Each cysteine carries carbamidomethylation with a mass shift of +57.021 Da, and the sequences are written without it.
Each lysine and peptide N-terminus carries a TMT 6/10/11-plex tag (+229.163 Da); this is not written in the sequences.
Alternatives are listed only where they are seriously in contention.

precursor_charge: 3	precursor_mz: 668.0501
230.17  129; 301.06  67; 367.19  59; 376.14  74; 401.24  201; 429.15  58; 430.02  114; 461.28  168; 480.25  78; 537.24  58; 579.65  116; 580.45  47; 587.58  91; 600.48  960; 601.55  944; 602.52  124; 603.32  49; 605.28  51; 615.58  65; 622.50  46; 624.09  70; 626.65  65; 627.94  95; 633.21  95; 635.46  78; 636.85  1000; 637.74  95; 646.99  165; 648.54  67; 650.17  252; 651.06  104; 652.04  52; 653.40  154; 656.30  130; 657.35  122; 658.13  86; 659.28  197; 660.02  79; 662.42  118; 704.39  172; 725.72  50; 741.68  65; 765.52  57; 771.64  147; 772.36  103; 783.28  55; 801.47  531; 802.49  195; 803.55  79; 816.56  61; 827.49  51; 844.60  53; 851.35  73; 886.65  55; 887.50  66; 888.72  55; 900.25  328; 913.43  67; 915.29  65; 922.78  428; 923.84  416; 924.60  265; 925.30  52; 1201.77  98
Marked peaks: b1 (301.06) | y1 (376.14) | y6++ (401.24) | b2 (461.28) | y7++ (579.65) | y8++ (615.58) | b8++ or y9-H2O++ (650.17) | y9++ (659.28) | parent-H2O+++ (662.42) | y5 (704.39) | y11++ (771.64) | y6 (801.47) | y6 isotope (802.49) | b6 (844.60) | b7 (1201.77)
Interpretation: ACPQSAKPPSGSK (99%)
Formula: C78[13C]12H151N20[15N]3O25S
Backbone bonds with an ion: 8 of 12
Source protein: Bromo adjacent homology domain-containing 1 protein (BAHD1, Q8TBE0)
Protein positions: 534-546

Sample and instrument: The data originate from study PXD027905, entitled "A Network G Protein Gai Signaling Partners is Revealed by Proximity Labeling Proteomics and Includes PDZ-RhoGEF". The sample analysed here came from Homo sapiens. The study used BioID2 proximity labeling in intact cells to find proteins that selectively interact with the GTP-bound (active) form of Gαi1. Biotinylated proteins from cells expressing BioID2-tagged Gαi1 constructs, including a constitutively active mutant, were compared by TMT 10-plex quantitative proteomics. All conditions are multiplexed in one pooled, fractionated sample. Enzymatic digestion was performed using trypsin. Spectra from Orbitrap Fusion, fragmentation method CID. Expect fragment mass errors of up to 0.5 m/z.